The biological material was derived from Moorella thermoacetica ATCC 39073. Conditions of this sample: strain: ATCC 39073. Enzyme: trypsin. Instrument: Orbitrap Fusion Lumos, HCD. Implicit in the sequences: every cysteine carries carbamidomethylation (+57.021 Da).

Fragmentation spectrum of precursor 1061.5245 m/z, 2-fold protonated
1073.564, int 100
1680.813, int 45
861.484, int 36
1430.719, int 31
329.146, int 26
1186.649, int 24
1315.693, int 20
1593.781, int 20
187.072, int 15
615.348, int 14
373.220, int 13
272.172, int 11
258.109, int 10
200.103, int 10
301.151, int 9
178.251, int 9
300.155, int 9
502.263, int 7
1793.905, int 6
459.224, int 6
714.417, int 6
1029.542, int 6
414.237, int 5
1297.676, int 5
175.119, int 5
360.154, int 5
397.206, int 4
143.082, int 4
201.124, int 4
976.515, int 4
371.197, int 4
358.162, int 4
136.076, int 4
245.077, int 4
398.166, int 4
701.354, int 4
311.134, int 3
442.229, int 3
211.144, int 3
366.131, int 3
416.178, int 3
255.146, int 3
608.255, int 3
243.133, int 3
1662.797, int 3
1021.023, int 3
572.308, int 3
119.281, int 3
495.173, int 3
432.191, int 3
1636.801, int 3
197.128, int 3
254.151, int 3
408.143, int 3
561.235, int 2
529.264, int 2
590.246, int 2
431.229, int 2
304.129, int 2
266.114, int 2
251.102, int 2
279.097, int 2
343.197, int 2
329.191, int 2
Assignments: y(1) +R 175.12, y(2) +P 272.17, y(3) +T 373.22, y(4) +E 502.26, y(5) +I 615.35, y(6) +V 714.42, y(7) +F 861.48, y(8) +D 976.52, y(9) +P 1073.56, y(10) +L 1186.65, y(11) +E 1315.69, y(12) +D 1430.72, y(13) +Y 1593.78, y(14) +S 1680.81, y(15) +I 1793.91, b(2) +AA 143.08, b(3) +G 200.10, b(4) +E 329.15, b(5) +I 442.23, b(6) +S 529.26, y(2)-NH3 255.15, y(11)-H2O 1297.68, y(14)-H2O 1662.80, b(4)-H2O 311.13, a(4) 301.15, a(5) 414.24, internal GE 187.07, internal IS 201.12, internal LP 211.14, internal EI 243.13, internal DE 245.08, internal SY 251.10, internal AGE 258.11, internal YD 279.10, internal GEI 300.16, internal DEL 358.16, internal PDF 360.15, internal SYD 366.13, internal YDE 408.14, internal PDFV 459.22, internal SYDE 495.17, internal PDFVI 572.31, internal PDFVIE 701.35, imm(Y) 136.08
Likeliest peptide: AAGEISYDELPDFVIETPR
Assignment confidence: 0.99
Elemental formula: C95H144N22O33
Calculated mass: 2121.0266 Da
Error: +3.7 ppm
Explained intensity: 88%
Cleavages seen: 17 of 18
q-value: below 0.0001
Neutral mass: 2121.034 Da